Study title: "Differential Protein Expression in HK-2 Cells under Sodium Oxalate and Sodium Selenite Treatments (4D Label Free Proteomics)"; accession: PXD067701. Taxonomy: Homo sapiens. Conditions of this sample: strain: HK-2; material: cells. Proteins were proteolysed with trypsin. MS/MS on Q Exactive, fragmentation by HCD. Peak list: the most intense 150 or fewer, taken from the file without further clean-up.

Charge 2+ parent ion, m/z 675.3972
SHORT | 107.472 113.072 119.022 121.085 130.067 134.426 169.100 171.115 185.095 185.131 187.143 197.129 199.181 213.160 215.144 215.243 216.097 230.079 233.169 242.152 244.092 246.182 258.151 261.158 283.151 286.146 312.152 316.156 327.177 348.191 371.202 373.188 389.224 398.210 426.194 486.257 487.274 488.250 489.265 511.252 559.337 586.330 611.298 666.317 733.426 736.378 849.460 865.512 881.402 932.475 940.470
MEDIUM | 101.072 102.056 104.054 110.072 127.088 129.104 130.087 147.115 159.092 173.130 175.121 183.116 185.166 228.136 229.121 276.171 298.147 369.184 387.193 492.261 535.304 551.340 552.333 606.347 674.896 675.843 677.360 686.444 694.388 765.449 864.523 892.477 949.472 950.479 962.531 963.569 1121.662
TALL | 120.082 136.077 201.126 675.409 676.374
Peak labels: 147.12 y1 +K | 246.18 y2 +V | 765.45 y7 | 864.52 y8 +V | 963.57 y9 +V | 1121.66 y11 +SA | 229.12 b2 +DI | 316.16 b3 +S | 387.19 b4 +A | 486.26 b5 +V | 129.10 y1-H2O | 130.09 y1-NH3 | 552.33 y11-H2O++ | 298.15 b3-H2O | 369.18 b4-H2O | 201.13 a2 | 136.08 immonium Y
First choice: DISAVVAYTIAVK, confident
Modifications: none | Backbone bonds with an ion: 7 of 12 | Precursor neutral mass: 1348.780 Da | Peptide ends: one end was not made by the enzyme | Residues the ladder does not order: D1-I2, A7-A11